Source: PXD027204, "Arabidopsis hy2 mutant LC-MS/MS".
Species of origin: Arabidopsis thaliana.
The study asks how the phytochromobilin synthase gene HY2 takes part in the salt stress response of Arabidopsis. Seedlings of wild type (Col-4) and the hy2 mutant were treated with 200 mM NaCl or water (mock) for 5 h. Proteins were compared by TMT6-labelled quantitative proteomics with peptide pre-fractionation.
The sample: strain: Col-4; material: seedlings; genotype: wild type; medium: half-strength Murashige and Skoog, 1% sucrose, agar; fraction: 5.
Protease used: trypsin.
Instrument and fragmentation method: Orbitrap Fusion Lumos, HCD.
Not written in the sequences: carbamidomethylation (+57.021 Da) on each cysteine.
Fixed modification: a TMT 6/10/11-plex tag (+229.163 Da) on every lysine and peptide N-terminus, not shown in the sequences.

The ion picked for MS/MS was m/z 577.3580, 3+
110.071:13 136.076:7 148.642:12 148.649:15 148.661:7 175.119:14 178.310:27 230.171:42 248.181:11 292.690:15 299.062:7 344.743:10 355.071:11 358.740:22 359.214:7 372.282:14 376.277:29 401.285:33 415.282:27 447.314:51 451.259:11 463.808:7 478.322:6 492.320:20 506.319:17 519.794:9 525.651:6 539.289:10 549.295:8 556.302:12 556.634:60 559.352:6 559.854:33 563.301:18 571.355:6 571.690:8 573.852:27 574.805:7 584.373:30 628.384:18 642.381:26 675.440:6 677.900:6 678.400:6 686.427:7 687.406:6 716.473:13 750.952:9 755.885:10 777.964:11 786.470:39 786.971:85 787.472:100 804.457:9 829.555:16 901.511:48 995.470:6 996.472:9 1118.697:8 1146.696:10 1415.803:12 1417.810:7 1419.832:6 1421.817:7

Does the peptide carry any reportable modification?
None to report.

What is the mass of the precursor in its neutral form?
1729.052 Da, i.e. (m/z − 1.00728) × 3.

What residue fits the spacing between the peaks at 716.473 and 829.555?
Between the peaks lies a gap of 113.082, matching leucine or isoleucine (L/I), for which the residue mass is 113.084.

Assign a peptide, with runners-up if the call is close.
EKLPGYHAK (confidence 99%)

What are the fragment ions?
ion	m/z
y1	376.277
y2	447.314
y3	584.373
y3^2	292.690
y5	804.457
y6	901.511
y6^2	451.259
y8^2	686.427
b1	359.214
b2	716.473
b2^2	358.740
b3	829.555
b3^2	415.282
b4^2	463.808
b5^2	492.320
b6	1146.696
b6^2	573.852
b7^2	642.381
b8^2	677.900
a6	1118.697
parent-H2O^3	571.355
imm(H)	110.071
imm(Y)	136.076
tag ion	230.171
parent-H2O^3 M+1	571.690
b8^2 M+1	678.400

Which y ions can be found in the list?
y1, y2, y3, y5, y6 and y8.